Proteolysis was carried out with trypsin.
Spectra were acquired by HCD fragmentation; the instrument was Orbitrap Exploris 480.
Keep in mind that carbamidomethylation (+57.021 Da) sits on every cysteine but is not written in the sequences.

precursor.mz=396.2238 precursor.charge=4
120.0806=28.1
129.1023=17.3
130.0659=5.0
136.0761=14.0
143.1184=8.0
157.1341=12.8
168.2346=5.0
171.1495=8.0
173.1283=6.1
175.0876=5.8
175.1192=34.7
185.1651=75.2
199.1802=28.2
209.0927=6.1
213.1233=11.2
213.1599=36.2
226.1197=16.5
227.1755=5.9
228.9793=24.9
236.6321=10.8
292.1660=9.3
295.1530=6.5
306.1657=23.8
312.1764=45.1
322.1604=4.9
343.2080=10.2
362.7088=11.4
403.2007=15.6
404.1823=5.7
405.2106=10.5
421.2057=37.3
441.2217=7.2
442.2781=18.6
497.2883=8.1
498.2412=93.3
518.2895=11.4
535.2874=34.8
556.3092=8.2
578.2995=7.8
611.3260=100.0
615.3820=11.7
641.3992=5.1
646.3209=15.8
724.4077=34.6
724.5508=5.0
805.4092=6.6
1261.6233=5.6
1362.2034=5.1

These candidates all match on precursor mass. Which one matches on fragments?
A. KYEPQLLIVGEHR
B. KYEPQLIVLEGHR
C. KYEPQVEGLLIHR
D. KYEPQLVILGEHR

Chosen: D (KYEPQLVILGEHR). Matching b and y ions: 7 for A, 8 for B, 5 for C and 11 for D.

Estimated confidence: 99%
Explained peaks:
* 136.0761 = Imm-Y
* 175.1192 = y1
* 185.1651 = int(LV-CO)
* 199.1802 = int(IL-CO)
* 213.1599 = int(LV)
* 226.1197 = int(PQ)
* 227.1755 = int(IL)
* 292.1660 = b2
* 295.1530 = y2-NH3
* 306.1657 = y5++
* 312.1764 = y2
* 362.7088 = y6++
* 403.2007 = b3-H2O
* 404.1823 = b3-NH3
* 421.2057 = b3
* 441.2217 = y3
* 498.2412 = y4
* 611.3260 = y5
* 646.3209 = b5
* 724.4077 = y6